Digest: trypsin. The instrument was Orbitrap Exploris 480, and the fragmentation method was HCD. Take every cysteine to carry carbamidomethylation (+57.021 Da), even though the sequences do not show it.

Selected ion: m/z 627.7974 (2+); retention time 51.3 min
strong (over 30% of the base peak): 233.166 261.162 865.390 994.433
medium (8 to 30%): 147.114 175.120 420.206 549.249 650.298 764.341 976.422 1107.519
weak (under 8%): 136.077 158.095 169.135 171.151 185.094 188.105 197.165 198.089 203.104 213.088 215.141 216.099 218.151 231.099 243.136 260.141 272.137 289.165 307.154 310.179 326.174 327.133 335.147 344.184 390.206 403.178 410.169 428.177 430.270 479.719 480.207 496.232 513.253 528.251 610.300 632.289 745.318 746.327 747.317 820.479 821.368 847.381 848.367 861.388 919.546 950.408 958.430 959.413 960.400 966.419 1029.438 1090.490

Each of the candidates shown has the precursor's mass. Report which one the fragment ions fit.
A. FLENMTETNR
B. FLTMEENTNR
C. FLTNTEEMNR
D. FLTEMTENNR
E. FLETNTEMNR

The answer is FLETNTEMNR, option E.

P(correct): 0.99
Matched peaks: 175.120 [y1], 289.165 [y2], 420.206 [y3], 549.249 [y4], 650.298 [y5], 764.341 [y6], 865.390 [y7], 994.433 [y8], 1107.519 [y9], 261.162 [b2], 390.206 [b3], 158.095 [y1-17], 272.137 [y2-17], 403.178 [y3-17], 632.289 [y5-18], 746.327 [y6-18], 747.317 [y6-17], 847.381 [y7-18], 848.367 [y7-17], 976.422 [y8-18], 1090.490 [y9-17], 233.166 [a2], 188.105 [int TN-28], 198.089 [int TN-18], 203.104 [int ET-28], 213.088 [int ET-18], 215.141 [int LE-28], 216.099 [int TN], 231.099 [int ET], 243.136 [int LE], 326.174 [int LET-18], 344.184 [int LET]